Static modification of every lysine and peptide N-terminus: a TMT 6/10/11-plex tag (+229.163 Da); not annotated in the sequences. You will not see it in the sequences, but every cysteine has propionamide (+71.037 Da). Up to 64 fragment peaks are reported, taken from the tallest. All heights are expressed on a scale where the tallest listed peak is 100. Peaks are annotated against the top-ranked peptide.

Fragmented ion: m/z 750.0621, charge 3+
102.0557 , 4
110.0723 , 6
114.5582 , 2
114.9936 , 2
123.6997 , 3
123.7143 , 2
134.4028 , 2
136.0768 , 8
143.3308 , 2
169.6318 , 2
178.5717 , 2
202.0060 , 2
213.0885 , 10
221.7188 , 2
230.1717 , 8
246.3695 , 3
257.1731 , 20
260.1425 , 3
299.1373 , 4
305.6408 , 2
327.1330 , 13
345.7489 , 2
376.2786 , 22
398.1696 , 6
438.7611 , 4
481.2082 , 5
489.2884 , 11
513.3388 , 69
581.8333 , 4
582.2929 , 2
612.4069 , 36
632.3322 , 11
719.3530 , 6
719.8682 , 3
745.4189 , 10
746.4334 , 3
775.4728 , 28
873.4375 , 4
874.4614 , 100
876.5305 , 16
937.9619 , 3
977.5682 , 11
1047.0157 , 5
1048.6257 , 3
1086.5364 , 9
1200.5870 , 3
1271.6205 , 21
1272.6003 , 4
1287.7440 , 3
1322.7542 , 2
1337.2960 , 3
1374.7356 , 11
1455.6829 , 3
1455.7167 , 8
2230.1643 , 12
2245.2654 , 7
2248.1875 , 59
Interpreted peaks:
376.2786,y1
513.3388,y2
257.1731,y2(2+)
612.4069,y3
775.4728,y4
438.7611,y5(2+)
977.5682,y6
489.2884,y6(2+)
581.8333,y8(2+)
1374.7356,y10
632.3322,b3
745.4189,b4
874.4614,b5
1086.5364,b7
1200.5870,b8
1271.6205,b9
1455.7167,b11-18
2248.1875,prec
213.0885,internal-PD
327.1330,internal-PDN
398.1696,internal-PDNA
102.0557,imm(E)
110.0723,imm(H)
136.0768,imm(Y)
230.1717,whole tag
Likeliest peptide: CIDLEPDNATTYVHK (99%)
Modified residues: only the fixed ones
Precursor mass error: +1.5 ppm
Explained intensity: 80%
Backbone bonds with an ion: 11 of 14
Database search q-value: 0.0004
Residues the ladder does not order: C1-D3, P6-D7

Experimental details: The analysed material came from Mus musculus. Recorded for this sample: material: brain myelin; mixed conditions: wild type and FA2H knockout at 6, 13 and 17 months. Protein cleavage by trypsin. Note that the instrument was LTQ Orbitrap Velos. The software merged each recognised isotope cluster into one peak at charge 1.